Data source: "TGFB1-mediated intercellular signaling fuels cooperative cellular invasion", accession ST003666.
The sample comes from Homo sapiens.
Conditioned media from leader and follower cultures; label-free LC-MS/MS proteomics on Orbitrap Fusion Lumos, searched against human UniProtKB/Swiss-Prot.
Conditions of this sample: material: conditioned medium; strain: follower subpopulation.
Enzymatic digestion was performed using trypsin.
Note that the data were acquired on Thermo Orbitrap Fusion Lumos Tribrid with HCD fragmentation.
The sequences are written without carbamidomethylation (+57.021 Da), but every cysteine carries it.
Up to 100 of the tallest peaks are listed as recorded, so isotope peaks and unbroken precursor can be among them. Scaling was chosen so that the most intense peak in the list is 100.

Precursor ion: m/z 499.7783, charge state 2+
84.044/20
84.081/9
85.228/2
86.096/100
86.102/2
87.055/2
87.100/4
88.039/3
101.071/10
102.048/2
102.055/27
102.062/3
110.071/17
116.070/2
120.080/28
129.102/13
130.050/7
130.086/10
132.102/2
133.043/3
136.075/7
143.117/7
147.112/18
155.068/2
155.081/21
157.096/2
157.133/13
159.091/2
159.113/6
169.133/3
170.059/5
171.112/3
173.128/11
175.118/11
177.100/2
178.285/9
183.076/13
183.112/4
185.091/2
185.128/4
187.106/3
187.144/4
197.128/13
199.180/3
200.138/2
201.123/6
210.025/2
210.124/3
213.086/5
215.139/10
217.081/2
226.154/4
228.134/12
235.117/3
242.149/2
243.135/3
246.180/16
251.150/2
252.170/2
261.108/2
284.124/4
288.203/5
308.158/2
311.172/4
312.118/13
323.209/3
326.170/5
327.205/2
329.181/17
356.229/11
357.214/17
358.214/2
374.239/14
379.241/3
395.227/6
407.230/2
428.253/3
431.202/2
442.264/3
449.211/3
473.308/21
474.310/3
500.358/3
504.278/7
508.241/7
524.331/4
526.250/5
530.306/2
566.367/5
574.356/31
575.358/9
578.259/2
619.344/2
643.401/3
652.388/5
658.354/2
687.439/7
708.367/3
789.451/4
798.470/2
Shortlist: {"[Gln->pyro-Glu]-QAELTVQVK": 0.99}
Mods: cyclisation to pyroglutamate on the N-terminus | Formula: C44H75N11O15 | Theoretical neutral mass: 997.5444 Da | Precursor mass error: -2.4 ppm | Share of listed intensity explained: 66% | Bond coverage: 7 of 8 | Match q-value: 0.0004 | Protein match: Poliovirus receptor (PVR, P15151) | Protein positions: 322-330 | Species: Homo sapiens | Order not fixed by the main ion series: Q1-A2
Fragment ions: 84.04 -> a1; 84.08 -> imm(K-17); 86.10 -> imm(L/I); 87.10 -> imm(L/I) M+1; 101.07 -> imm(Q); 102.06 -> imm(E); 129.10 -> y1-18; 130.09 -> y1-17; 147.11 -> y1; 155.08 -> a2; 173.13 -> int. TV-28; 183.08 -> b2; 183.11 -> int. TV-18; 187.14 -> int. LT-28; 197.13 -> int. LT-18; 200.14 -> int. VQ-28; 201.12 -> int. TV; 215.14 -> int. LT; 228.13 -> int. VQ; 243.14 -> int. EL; 246.18 -> y2; 284.12 -> a3; 311.17 -> int. TVQ-18; 312.12 -> b3; 329.18 -> int. TVQ; 356.23 -> y3-18; 357.21 -> y3-17; 358.21 -> y3-17 M+1; 374.24 -> y3; 428.25 -> int. TVQV; 442.26 -> int. LTVQ; 473.31 -> y4; 474.31 -> y4 M+1; 508.24 -> b5-18; 526.25 -> b5; 574.36 -> y5; 575.36 -> y5 M+1; 687.44 -> y6; 798.47 -> y7-18
Probable co-eluting peptide: LAGLDAGLHQLHVR (3+), giving 175.12 -> y1; 185.13 -> b2; 242.15 -> b3; 524.33 -> y4; 652.39 -> y5; 789.45 -> y6